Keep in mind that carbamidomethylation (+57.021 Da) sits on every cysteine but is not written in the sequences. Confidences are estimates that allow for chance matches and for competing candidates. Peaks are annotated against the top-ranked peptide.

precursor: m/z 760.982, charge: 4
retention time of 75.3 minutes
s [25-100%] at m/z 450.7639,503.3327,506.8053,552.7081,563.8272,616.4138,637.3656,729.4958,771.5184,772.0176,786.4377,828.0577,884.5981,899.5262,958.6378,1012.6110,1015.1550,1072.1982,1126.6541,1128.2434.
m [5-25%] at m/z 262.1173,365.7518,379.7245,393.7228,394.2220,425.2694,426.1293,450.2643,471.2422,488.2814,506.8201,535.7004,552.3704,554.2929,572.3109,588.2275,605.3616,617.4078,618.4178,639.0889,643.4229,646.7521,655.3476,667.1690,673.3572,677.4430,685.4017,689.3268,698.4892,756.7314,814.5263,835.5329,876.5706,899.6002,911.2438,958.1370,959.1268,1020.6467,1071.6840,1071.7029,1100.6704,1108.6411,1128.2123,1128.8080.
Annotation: 503.33 = y4; 616.41 = y5 +L; 729.50 = y6 +L; 899.60 = y8 +GI; 771.52 = y13^2; 828.06 = y14^2 +I; 552.37 = y14^3; 884.60 = y15^2 +L; 958.14 = y16^2 +F; 639.09 = y16^3; 1015.16 = y17^2 +N; 1071.70 = y18^2 +I; 1128.24 = y19^2 +L; 425.27 = b4; 572.31 = b5 +M(ox); 673.36 = b6 +T; 786.44 = b7 +I; 899.53 = b8 +L; 1012.61 = b9 +I; 1126.65 = b10 +N; 554.29 = b5-H2O; 655.35 = b6-H2O; 835.53 = b8-CH4SO; 1108.64 = b10-H2O; 756.73 = prec-NH3^4; 262.12 = NF internal; 772.02 = y13^2 isotope; 958.64 = y16^2 isotope
Likeliest peptide: TPILM(ox)TILINFLIFIRILGILLSKLR, probability 0.90; or PTILM(ox)TILINFLIFIRILGILLSKLR, probability 0.10
Modifications: oxidation on M5
Chemical formula: C147H254N34O32S
Calculated mass: 3039.9014 Da
Share of listed intensity explained: 64%
Bonds covered: 14 of 25
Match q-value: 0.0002
Protein: Gastric inhibitory polypeptide receptor (GIPR, P48546)
Taxon: Homo sapiens
Neutral mass: 3039.899 Da
Residues the ladder does not order: T1-L4, F14-L18, G19-I20, S23-R26

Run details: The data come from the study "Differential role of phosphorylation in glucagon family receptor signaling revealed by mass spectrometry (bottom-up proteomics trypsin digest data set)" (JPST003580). Species: Homo sapiens. Sample conditions: strain: FreeStyle 293-F; material: cells; treatment: vehicle (DMSO); time: 10 min. The peptides come from proteins digested with trypsin.